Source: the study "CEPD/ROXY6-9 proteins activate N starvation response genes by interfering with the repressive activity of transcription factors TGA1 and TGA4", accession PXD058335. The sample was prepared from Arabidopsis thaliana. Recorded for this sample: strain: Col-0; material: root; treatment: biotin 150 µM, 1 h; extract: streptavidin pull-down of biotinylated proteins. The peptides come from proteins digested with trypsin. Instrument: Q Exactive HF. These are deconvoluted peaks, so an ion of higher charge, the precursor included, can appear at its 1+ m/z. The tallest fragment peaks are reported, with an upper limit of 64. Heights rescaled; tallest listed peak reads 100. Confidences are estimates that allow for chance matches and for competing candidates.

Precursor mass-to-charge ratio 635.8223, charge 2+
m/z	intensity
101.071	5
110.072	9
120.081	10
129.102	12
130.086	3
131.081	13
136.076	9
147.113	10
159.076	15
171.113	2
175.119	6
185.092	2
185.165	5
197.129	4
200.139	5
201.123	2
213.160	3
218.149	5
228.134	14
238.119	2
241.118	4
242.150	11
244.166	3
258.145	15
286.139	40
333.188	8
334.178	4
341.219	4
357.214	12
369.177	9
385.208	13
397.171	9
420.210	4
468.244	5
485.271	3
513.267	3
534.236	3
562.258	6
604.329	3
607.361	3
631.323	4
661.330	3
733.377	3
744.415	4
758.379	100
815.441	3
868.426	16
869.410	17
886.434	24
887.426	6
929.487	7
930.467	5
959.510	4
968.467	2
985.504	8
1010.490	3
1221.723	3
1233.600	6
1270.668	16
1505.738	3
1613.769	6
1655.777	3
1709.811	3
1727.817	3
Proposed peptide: N[Deamidated]GLVQPVNDTGR, confident
PTMs: deamidation on N1
Calculated monoisotopic mass: 1269.6313 Da
Bonds covered: 7 of 11
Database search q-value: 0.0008
Measured neutral mass: 1269.630 Da
Residues the ladder does not order: N1-L3, N8-D9, T10-G11
Ion assignments: 175.119 y1, 333.188 y3, 562.258 y5, 661.330 y6, 758.379 y7, 886.434 y8, 985.504 y9, 286.139 b3, 385.208 b4, 513.267 b5, 868.426 y8-H2O, 869.410 y8-NH3, 258.145 a3, 357.214 a4, 485.271 a5, 131.081 internal TG-CO, 159.076 internal TG, 171.113 internal GL, 185.165 internal LV-CO, 197.129 internal PV, 200.139 internal VQ-CO, 213.160 internal LV, 228.134 internal VQ, 341.219 internal LVQ, 101.071 immonium Q